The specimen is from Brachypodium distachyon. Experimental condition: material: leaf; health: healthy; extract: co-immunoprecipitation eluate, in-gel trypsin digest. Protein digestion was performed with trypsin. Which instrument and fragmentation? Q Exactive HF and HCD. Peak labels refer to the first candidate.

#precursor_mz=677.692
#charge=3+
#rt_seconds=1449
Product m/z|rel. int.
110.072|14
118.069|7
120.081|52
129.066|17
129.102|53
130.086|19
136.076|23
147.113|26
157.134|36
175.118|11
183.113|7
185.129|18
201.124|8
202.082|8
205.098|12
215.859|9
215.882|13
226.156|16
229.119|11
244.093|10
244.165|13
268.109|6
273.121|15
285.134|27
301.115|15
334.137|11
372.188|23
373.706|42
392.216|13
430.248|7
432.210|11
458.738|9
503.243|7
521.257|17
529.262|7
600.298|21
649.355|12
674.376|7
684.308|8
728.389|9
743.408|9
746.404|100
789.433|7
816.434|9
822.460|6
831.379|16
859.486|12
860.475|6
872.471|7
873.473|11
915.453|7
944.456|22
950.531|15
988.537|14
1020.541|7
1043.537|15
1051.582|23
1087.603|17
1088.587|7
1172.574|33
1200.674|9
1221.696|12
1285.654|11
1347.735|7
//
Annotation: 147.11: y1 +K, 392.22: y4 +SSA, 521.26: y5 +E, 649.36: y6 +K, 746.40: y7 +P, 373.71: y7^2+, 859.49: y8 +I, 430.25: y8^2+, 988.54: y9 +E, 1087.60: y10 +V, 1200.67: y11 +I, 1347.74: y12 +F, 674.38: y12^2+, 816.43: y14^2+ +FH, 129.07: b2 +AG, 244.09: b3 +D, 301.12: b4 +G, 684.31: b7 +VFH, 831.38: b8 +F, 944.46: b9 +I, 1043.54: b10 +V, 1172.57: b11 +E, 1285.65: b12 +I, 129.10: y1-H2O, 130.09: y1-NH3, 201.12: y2-NH3, 503.24: y5-H2O, 728.39: y7-H2O, 273.12: a4, 226.16: int PK, 229.12: int VE, 285.13: int FH, 432.21: int KESS, 529.26: int PKESS, 600.30: int PKESSA, 110.07: imm(H), 120.08: imm(F)
Best candidate: AGDGVFHFIVEIPKESSAK - 0.99
Molecular formula: C93H143N23O28
Protein match: inorganic diphosphatase (LOC100829807, I1IET3)
Position in protein: 89-107
Taxon: Brachypodium distachyon